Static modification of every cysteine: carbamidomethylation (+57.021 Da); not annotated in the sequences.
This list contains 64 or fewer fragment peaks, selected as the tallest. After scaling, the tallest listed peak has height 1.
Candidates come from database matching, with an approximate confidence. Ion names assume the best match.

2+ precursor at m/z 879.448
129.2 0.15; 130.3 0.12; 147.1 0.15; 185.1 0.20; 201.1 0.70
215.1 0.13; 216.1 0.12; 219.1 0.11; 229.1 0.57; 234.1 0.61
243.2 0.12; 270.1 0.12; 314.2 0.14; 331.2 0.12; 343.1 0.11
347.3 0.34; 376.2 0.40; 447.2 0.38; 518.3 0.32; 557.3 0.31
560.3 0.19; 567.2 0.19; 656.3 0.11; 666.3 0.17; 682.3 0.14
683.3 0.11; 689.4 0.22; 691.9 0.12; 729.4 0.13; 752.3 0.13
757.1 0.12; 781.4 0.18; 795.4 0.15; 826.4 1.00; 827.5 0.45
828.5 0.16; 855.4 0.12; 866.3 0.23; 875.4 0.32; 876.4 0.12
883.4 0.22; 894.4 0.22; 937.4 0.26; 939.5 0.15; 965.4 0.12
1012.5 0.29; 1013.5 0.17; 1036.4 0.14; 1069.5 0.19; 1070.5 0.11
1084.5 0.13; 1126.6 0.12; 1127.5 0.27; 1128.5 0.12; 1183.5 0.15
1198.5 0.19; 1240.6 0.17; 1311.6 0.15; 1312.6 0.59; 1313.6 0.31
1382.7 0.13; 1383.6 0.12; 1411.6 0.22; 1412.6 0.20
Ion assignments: y1 +K (147.1), y2 +S (234.1), y3 +L (347.3), y5 +NV (560.3), y6 +E (689.4), y7 +W (875.4), y8 +H (1012.5), y9 +D (1127.5), y10 +L (1240.6), y11 +A (1311.6), y11^2 (656.3), y12 +A (1382.7), y12^2 (691.9), b2 +DL (229.1), b3 +F (376.2), b4 +A (447.2), b5 +A (518.3), b8 +LDH (883.4), b9 +W (1069.5), b10 +E (1198.5), b11 +N (1312.6), b12 +V (1411.6), a2 (201.1), a8 (855.4), y7 iso1 (876.4), y8 iso1 (1013.5), b9 iso1 (1070.5), y9 iso1 (1128.5), b11 iso1 (1313.6), y12 iso1 (1383.6), b12 iso1 (1412.6)
Likeliest peptide: DLFAALDHWENVLSK 99%
Mods: none | Chemical formula: C81H120N20O24 | Calculated monoisotopic mass: 1756.8784 Da | Cleavages seen: 13 of 14 | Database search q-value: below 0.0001 | Protein match: Glutathione S-transferase-like (Tery_4511, Q10W78) | Protein positions: 206-220 | Observed mass: 1756.881 Da | Stretches of unproven order: D1-L2

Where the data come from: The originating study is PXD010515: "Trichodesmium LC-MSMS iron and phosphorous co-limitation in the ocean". The sample is from Trichodesmium erythraeum IMS101. Proteins were subjected to digestion with trypsin. Acquisition was done on Orbitrap Fusion. Fragment masses are of low resolution, good to about 0.5 m/z.